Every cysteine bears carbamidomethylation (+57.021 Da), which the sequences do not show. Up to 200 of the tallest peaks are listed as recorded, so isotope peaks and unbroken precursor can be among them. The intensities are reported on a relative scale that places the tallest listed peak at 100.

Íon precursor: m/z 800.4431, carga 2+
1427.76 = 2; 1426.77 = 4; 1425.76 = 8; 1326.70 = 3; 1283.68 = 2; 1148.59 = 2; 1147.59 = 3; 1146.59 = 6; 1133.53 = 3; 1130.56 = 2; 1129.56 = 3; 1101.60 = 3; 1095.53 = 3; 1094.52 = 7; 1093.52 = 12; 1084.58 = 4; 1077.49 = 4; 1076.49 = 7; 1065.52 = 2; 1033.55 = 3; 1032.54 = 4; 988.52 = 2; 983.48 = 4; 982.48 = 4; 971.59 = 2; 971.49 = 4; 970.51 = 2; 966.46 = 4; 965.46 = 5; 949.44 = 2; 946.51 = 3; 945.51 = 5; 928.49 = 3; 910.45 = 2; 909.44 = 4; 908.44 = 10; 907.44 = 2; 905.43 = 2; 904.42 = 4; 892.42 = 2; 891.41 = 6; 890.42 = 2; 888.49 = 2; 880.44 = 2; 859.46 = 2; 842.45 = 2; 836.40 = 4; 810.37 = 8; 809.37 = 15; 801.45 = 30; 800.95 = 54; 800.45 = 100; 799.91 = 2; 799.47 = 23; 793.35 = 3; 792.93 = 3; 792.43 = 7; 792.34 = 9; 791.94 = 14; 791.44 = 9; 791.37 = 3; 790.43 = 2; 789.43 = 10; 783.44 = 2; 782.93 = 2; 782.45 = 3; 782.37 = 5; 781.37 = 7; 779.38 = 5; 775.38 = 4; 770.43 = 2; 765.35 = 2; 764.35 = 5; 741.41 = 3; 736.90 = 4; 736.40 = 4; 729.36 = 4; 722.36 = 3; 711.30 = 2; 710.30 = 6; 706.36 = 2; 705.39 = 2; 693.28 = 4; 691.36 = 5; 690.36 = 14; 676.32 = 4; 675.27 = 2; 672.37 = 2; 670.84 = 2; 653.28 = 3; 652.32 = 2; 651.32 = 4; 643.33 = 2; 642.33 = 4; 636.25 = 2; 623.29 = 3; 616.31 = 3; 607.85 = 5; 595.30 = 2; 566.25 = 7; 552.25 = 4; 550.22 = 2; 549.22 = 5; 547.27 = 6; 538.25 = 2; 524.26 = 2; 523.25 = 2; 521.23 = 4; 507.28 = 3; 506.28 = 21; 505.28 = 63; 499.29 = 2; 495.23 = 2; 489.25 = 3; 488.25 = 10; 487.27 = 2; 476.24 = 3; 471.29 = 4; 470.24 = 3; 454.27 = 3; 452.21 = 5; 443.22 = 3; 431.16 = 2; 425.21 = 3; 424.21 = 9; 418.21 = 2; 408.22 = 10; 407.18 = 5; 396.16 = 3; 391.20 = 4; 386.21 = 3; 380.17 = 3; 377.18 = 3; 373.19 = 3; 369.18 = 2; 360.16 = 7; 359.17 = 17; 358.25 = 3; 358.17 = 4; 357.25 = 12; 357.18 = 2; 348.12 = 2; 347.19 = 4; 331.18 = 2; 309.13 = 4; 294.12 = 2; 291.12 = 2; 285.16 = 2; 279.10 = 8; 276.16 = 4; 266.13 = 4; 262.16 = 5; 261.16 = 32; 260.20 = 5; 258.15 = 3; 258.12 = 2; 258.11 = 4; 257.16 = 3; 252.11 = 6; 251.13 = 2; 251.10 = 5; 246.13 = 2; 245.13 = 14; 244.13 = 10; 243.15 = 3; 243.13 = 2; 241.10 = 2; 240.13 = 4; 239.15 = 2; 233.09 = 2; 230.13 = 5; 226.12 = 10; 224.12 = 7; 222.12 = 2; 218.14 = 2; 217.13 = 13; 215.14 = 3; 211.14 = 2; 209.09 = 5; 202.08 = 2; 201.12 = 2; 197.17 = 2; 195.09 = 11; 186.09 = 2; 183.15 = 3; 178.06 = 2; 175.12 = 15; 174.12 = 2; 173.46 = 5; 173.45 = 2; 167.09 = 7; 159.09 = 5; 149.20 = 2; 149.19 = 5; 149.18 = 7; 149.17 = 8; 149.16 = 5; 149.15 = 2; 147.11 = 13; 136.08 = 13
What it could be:
1. KQEILEISNVRDR (90%)
Modified residues: none | Share of listed intensity explained: 27% | Cleavages seen: 7 of 12 | Order not shown by the fragments: I7-D12
What each peak is: 175.12 y1, 239.15 b2-18, 240.13 b2-17, 257.16 b2, 369.18 b3-17, 386.21 b3, 471.29 a4, 499.29 b4, 607.85 y10(2+), 642.33 y5-17, 643.33 y5-17 isotope, 672.37 y11(2+), 729.36 y6-17, 736.40 y12(2+), 736.90 y12(2+) isotope, 741.41 b6, 791.44 precursor-18(2+), 791.94 precursor-17(2+), 792.43 precursor-17(2+) isotope, 792.93 precursor-17(2+) 2nd isotope, 800.45 precursor(2+), 800.95 precursor(2+) isotope, 801.45 precursor(2+) 2nd isotope, 842.45 y7-17, 970.51 y8-18, 971.49 y8-17, 988.52 y8, 1084.58 y9-17, 1101.60 y9, 1326.70 y11-17, 1425.76 b12, 1426.77 b12 isotope, 1427.76 b12 2nd isotope

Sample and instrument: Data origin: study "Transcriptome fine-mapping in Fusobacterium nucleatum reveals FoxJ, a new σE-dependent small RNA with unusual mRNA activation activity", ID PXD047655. Species sampled: Fusobacterium nucleatum subsp. nucleatum ATCC 23726. The study maps transcript 5' and 3' ends in Fusobacterium nucleatum and characterises FoxJ, a sigma E-dependent small RNA. Proteomics compared cells overexpressing FoxJ from a plasmid with empty-plasmid controls, by analysis of an excised SDS gel band and by label-free total proteome analysis. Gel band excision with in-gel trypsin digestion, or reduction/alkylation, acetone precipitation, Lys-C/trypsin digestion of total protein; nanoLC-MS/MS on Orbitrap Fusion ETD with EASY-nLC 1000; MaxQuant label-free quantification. Conditions of this sample: strain: ATCC 23726; material: cells; genome: NZ_CP028109.1. Digested with trypsin. Tandem mass spectra were obtained on Orbitrap Fusion by means of HCD fragmentation.